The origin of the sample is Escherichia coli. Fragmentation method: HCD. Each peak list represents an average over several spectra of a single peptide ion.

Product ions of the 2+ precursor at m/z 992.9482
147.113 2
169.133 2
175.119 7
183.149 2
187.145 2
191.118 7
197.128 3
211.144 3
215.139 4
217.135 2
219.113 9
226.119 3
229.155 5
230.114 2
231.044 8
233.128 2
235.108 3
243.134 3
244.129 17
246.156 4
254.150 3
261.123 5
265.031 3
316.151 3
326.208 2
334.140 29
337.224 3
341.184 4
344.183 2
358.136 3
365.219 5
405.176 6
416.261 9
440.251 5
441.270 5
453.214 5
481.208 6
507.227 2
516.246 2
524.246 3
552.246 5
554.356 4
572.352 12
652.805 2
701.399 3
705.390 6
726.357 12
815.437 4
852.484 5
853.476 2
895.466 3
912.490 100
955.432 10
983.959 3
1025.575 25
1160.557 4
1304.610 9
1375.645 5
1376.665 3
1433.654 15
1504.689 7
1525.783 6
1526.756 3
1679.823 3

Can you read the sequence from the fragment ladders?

The neutral mass calculated from the precursor m/z 992.9482 and charge 2+ is 1983.882 Da.

The y series is read from the C-terminus and starts from water plus a proton (19.018):
y1 175.119: +156.101 = R
y2 246.156: +71.037 = A
y4 416.261: +170.105 = a gap that could be A + V, or G + L/I
y(n) 572.352: +156.091 = a gap that could be R, or G + V
y(n) 701.399: +129.047 = E
y(n) 815.437: +114.038 = N
y(n) 912.490: +97.053 = P
y(n) 1025.575: +113.085 = L/I
y(n) 1433.654: +408.079 = C(+305.07)
y(n) 1504.689: +71.035 = A
What is left from the last y ion to MH+: 480.20 = unidentified residues

b series (read from the N-terminus; start 1.007, a proton):
b2 219.113: +218.106 = a gap that could be A + F
b3 334.140: +115.027 = D
b4 481.208: +147.068 = F
b5 552.246: +71.038 = A

Together the steps give [gap 218.106]DFAC(+305.07)LPNE[gap 156.091][gap 170.105]AR, with each open stretch written as its mass. Any L could be I.

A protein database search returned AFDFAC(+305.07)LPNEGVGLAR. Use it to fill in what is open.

218.106 = AF (calculated 218.106)
156.091 = GV (calculated 156.090)
170.105 = GL (calculated 170.106)
The peptide's calculated mass is 1983.882 Da.

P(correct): 99%
Explained peaks: 175.119 is y1; 183.149 is int LP-CO; 191.118 is a2; 211.144 is int LP; 219.113 is b2; 246.156 is y2; 334.140 is b3; 416.261 is y4; 453.214 is a4; 481.208 is b4; 524.246 is a5; 552.246 is b5; 572.352 is y6; 701.399 is y7; 815.437 is y8; 895.466 is y9-NH3; 912.490 is y9; 1025.575 is y10; 1433.654 is y11; 1504.689 is y12